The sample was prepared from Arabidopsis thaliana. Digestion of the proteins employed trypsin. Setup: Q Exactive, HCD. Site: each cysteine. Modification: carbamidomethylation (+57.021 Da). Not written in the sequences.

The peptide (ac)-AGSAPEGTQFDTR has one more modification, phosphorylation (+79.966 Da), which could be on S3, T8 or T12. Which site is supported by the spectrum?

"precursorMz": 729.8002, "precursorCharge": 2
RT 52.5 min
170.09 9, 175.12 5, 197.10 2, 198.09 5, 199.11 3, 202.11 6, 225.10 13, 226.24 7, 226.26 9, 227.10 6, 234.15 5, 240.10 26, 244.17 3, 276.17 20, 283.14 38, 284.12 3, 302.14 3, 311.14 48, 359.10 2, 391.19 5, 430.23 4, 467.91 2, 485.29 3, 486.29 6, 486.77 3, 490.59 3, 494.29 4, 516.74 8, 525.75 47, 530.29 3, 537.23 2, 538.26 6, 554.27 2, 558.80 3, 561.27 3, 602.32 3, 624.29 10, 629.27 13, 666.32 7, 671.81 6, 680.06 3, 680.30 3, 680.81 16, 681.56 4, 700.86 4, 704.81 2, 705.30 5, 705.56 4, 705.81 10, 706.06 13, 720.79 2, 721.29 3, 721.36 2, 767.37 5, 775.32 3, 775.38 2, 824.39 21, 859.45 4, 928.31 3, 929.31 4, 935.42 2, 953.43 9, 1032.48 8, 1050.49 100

y9(2+) at 525.75, y7 at 824.39 and y9 at 1050.49 will fit S3 but will not fit T8. The assignment to S3 agrees with y9(2+) at 525.75, y7 at 824.39 and y9 at 1050.49, while the assignment to T12 does not. Position of the modification: S3. Written out: (ac)-AGS(ph)APEGTQFDTR.

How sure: 0.99
Fragment ions:
m/z 175.12: y1
m/z 199.11: internal PE-CO
m/z 227.10: internal PE
m/z 240.10: b3-H3PO4
m/z 276.17: y2
m/z 284.12: internal PEG
m/z 311.14: b4-H3PO4
m/z 391.19: y3
m/z 516.74: y9-H2O(2+)
m/z 525.75: y9(2+)
m/z 537.23: b6-H3PO4
m/z 538.26: y4
m/z 561.27: y10(2+)
m/z 624.29: y12-H3PO4(2+)
m/z 666.32: y5
m/z 680.81: precursor-H3PO4(2+)
m/z 720.79: precursor-H2O(2+)
m/z 721.29: precursor-NH3(2+)
m/z 767.37: y6
m/z 824.39: y7
m/z 935.42: y8-H2O
m/z 953.43: y8
m/z 1032.48: y9-H2O
m/z 1050.49: y9